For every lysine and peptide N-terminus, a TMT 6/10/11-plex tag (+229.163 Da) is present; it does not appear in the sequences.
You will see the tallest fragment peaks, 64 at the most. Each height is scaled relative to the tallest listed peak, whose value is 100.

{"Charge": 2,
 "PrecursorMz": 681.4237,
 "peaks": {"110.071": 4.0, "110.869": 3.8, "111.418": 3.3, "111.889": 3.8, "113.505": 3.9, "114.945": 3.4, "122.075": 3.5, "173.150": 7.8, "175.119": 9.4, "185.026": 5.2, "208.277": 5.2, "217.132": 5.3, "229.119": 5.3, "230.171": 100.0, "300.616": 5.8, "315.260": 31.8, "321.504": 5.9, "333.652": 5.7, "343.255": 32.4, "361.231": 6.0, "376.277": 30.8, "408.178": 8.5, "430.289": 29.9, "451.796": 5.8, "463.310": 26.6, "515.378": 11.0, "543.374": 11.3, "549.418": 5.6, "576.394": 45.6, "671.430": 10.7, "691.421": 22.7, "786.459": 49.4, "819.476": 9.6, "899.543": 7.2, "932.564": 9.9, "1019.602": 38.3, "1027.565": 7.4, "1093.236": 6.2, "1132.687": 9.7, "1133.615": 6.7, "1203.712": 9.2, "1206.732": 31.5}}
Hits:
#1 ISLQDLSK, 0.99
Modified residues: only the fixed ones; Formula: C55[13C]8H110N12[15N]2O18; Theoretical neutral mass: 1360.8332 Da; Error: -0.2 ppm; Cleavages seen: 7 of 7; Order not fixed by the main ion series: none
Annotation:
230.171,intact tag
786.459,b5
576.394,y3
1019.602,y7
343.255,b1
315.260,a1
376.277,y1
430.289,b2
463.310,y2
691.421,y4
543.374,b3
515.378,a3
671.430,b4
932.564,y6
819.476,y5
899.543,b6
229.119,int DL

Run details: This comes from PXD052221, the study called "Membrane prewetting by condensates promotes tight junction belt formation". The sample was prepared from Canis lupus familiaris. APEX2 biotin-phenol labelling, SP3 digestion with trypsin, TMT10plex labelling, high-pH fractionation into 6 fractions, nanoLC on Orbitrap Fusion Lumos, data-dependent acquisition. Recorded for this sample: strain: MDCK-II. Digestion was done with trypsin. Tandem mass spectra were obtained on Orbitrap Fusion Lumos.